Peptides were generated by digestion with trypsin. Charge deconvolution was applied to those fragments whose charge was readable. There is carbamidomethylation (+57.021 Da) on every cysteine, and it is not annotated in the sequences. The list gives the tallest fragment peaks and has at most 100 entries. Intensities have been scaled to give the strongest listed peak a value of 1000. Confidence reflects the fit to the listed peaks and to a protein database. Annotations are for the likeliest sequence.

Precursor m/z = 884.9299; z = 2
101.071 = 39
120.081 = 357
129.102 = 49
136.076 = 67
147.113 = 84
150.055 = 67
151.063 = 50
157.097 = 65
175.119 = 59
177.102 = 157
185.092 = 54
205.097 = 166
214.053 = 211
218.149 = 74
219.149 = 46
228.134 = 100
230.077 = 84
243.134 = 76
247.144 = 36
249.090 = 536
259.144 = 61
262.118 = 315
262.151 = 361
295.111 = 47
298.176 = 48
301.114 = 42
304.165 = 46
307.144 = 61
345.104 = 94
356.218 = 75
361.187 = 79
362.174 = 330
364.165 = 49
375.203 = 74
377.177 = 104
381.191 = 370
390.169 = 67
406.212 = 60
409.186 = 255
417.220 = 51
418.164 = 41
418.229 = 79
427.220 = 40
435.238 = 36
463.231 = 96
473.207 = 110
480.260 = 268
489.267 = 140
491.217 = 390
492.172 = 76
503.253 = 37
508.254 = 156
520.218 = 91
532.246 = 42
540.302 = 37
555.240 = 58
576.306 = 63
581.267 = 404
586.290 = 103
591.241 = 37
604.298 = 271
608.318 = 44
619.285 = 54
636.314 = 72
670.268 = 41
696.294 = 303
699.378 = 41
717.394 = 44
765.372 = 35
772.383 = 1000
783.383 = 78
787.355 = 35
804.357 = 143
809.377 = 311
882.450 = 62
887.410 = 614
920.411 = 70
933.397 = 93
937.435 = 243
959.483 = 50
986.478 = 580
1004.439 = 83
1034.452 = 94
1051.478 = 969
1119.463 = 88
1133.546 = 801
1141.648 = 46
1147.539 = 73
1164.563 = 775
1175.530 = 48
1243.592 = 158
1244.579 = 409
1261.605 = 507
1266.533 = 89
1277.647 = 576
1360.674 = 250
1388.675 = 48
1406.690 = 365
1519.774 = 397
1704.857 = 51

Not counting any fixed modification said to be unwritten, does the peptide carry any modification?
Modifications to report: none.

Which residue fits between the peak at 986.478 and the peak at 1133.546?
Taking the difference yields 147.068, in agreement with phenylalanine (F), residue mass 147.068.

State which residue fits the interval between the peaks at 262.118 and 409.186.
The gap equals 147.068 and corresponds to phenylalanine (F), which has a residue mass of 147.068.

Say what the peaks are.
m/z 147.113: y1
m/z 218.149: y2
m/z 418.229: y4
m/z 489.267: y5
m/z 604.298: y6
m/z 772.383: y8
m/z 887.410: y9
m/z 986.478: y10
m/z 1133.546: y11
m/z 1261.605: y12
m/z 1360.674: y13
m/z 205.097: b2
m/z 262.118: b3
m/z 409.186: b4
m/z 508.254: b5
m/z 636.314: b6
m/z 783.383: b7
m/z 882.450: b8
m/z 129.102: y1-H2O
m/z 1243.592: y12-H2O
m/z 1244.579: y12-NH3
m/z 619.285: b6-NH3
m/z 765.372: b7-H2O
m/z 177.102: a2
m/z 381.191: a4
m/z 480.260: a5
m/z 608.318: a6
m/z 304.165: GFV internal
m/z 375.203: FVQ internal
m/z 555.240: PADAAE internal
m/z 101.071: Imm-Q
m/z 120.081: Imm-F

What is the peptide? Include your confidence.
GFGFVQFVDPADAAEAK [99%]

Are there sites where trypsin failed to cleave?
None present.

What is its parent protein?
Serine/arginine-rich SC35-like splicing factor SCL33 (LOC104227823, A0A1U7WII2, Nicotiana sylvestris), residues 79 to 95 (not unique: other genes encoding it, 2).

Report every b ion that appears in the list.
b2, b3, b4, b5, b6, b7 and b8.

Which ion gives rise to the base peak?
m/z 772.383 represents y8, namely the last 8 residues (PADAAEAK), charge 1+.